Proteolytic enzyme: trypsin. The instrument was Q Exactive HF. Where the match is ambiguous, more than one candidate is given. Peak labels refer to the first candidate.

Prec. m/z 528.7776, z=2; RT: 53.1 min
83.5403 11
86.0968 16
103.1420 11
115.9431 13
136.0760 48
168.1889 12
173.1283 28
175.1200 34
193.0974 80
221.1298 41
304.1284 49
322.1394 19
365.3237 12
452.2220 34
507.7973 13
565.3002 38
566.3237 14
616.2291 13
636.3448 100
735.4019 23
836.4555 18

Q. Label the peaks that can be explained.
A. 86.10: Imm-L/I, 136.08: Imm-Y, 175.12: y1, 193.10: a2, 304.13: b3-18, 322.14: b3, 452.22: y3, 565.30: y4, 636.34: y5, 735.40: y6, 836.46: y7

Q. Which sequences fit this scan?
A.
- GYTVAIYNR (99%)

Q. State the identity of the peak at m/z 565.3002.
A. The ion y4 gives the peak at m/z 565.3002; it corresponds to the last 4 residues (IYNR), charge 1+.

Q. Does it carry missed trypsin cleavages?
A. There are none.

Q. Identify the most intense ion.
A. The signal at m/z 636.3448 corresponds to y5, namely the last 5 residues (AIYNR), charge 1+.